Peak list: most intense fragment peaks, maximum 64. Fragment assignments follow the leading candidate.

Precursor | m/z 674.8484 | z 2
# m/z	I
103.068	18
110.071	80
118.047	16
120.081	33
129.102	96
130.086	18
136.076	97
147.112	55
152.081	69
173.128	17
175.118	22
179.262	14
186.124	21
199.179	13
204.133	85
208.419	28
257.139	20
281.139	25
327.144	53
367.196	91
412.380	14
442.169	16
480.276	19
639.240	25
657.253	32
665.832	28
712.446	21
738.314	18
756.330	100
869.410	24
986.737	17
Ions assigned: 147.112: y1 +K; 204.133: y2 +G; 367.196: y3 +Y; 480.276: y4 +I; 327.144: b2 +[Acetyl]-HF; 442.169: b3 +D; 657.253: b5 +SQ; 756.330: b6 +V; 869.410: b7 +I; 129.102: y1-18; 130.086: y1-17; 186.124: y2-18; 738.314: b6-18; 152.081: a1; 665.832: parent-18^2; 110.071: imm(H); 120.081: imm(F); 136.076: imm(Y)
Likeliest peptide: [Acetyl]-HFDSQVIIYGK
Chance of being right: 0.85
PTMs: acetylation on the N-terminus; Formula: C63H93N15O18; Mass error: -0.0 ppm; Matched intensity: 79%; Bonds covered: 8 of 10; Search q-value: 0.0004; Protein's organism: Homo sapiens; Precursor neutral mass: 1347.682 Da

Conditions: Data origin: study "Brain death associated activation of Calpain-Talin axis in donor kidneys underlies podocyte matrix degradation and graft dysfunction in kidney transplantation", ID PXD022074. Sample organism: Homo sapiens. The sample: run type: fraction series; material: kidney cortex biopsy, pooled; fraction: gel slice 12. Peptides were produced with trypsin as the protease. The mass spectrometer used for acquisition was Q Exactive HF.